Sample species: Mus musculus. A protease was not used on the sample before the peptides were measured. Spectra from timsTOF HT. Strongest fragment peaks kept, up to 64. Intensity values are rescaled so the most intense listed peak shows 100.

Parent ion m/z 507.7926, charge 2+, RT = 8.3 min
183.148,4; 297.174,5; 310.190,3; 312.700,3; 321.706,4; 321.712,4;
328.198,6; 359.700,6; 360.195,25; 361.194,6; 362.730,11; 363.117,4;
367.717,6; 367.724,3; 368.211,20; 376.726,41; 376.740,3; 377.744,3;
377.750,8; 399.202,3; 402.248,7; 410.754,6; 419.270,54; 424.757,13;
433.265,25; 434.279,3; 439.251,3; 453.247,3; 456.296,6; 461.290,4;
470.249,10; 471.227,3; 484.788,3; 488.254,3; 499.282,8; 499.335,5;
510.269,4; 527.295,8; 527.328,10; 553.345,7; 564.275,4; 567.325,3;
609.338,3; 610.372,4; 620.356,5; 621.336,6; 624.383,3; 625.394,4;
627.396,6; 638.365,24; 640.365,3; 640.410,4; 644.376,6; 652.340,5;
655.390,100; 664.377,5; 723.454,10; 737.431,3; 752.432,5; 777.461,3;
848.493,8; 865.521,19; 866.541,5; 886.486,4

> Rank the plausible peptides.
KKAQAQPIM (very strong, 99%)

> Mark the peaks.
b6++ 328.198
y3+ 360.195
b7-H2O++ 367.717
b7-NH3++ 368.211
b7++ 376.726
int(AQAQ) 399.202
b8-NH3++ 424.757
b8++ 433.265
b4+ 456.296
y4-NH3+ 471.227
y4+ 488.254
p-NH3++ 499.282
a5+ 499.335
b5+ 527.328
a6+ 627.396
b6-NH3+ 638.365
b6+ 655.390
b7+ 752.432
b8-NH3+ 848.493
b8+ 865.521
y8+ 886.486

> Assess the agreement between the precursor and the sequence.
Theoretical m/z 507.7919; mass error +1.4 ppm.

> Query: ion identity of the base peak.
It is b6+ at m/z 655.390: the first 6 residues (KKAQAQ), charge 1+.

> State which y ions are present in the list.
y3, y4 and y8.

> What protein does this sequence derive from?
ATP synthase peripheral stalk subunit b, mitochondrial (Atp5pb, Q9CQQ7), residues 248 to 256.